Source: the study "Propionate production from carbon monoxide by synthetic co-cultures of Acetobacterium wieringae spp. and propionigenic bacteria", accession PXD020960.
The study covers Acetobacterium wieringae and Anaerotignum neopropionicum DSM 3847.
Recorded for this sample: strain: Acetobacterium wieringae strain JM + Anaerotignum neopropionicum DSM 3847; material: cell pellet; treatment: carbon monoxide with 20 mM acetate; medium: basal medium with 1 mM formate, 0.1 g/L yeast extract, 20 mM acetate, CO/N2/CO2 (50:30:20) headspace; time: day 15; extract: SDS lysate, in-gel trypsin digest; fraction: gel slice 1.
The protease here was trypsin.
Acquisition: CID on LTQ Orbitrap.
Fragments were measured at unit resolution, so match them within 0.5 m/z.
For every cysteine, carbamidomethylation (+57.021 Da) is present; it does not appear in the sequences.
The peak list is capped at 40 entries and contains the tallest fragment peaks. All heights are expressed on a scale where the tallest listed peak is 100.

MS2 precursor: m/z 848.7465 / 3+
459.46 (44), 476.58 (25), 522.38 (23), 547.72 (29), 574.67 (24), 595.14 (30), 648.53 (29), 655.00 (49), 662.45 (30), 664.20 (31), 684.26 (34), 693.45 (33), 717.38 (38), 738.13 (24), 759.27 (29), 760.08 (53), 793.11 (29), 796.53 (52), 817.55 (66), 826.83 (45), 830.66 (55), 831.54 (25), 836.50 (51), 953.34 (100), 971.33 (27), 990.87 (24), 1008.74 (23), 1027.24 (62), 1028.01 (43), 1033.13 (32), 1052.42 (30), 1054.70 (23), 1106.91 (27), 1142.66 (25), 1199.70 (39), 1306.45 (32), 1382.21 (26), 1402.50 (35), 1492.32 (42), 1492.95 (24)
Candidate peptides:
* STYQEDFGVPALIAVYQDASGNAK [very likely]
PTMs: none
Theoretical neutral mass: 2543.2180 Da
Precursor mass error: -0.1 ppm
Bonds covered: 8 of 23
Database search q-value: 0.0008
Taxon: Anaerotignum neopropionicum
Observed mass: 2543.218 Da
Residues the ladder does not order: S1-Q4, E5-V9, P10-L12, I13-A14, Y16-Q17, D18-G21, N22-A23
Ions assigned:
ion	m/z
b12(2+)	655.00
y7	662.45
b14-H2O(2+)	738.13
y15(2+)	759.27
b15(2+)	796.53
y9	953.34
b18-H2O(2+) or b18-NH3(2+)	990.87
b9	1027.24
y20(2+)	1033.13
y10	1052.42
b21(2+)	1106.91
b23(2+)	1199.70